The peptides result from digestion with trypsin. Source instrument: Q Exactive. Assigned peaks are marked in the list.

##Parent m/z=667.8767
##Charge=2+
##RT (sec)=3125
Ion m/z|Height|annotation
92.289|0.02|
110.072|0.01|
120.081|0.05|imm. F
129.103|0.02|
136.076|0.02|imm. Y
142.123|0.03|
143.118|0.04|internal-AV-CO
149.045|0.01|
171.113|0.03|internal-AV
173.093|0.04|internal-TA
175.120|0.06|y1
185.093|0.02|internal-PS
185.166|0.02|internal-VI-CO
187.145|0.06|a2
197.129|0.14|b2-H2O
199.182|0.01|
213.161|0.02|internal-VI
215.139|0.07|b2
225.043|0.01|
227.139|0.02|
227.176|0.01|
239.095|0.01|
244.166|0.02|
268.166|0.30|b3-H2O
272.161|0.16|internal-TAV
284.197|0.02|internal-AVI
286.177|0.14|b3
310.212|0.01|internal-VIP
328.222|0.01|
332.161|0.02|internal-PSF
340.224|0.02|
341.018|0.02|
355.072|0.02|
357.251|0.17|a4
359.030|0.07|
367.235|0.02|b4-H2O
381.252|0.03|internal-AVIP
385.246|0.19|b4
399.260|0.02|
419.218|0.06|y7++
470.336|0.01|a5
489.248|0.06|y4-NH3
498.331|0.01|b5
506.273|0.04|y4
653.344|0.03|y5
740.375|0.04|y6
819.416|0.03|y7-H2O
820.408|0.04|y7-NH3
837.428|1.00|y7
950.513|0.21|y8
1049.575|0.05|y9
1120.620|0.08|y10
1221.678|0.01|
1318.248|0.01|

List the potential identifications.
ITAVIPSFPYAR, 99%

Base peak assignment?
It is y7 at m/z 837.428: the last 7 residues (PSFPYAR), charge 1+.

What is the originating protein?
ribose-phosphate diphosphokinase (FUG_LOCUS89529, A0A2H3GYN4, Gibberella zeae), residues 91 to 102.

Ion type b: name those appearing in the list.
b2, b3, b4 and b5.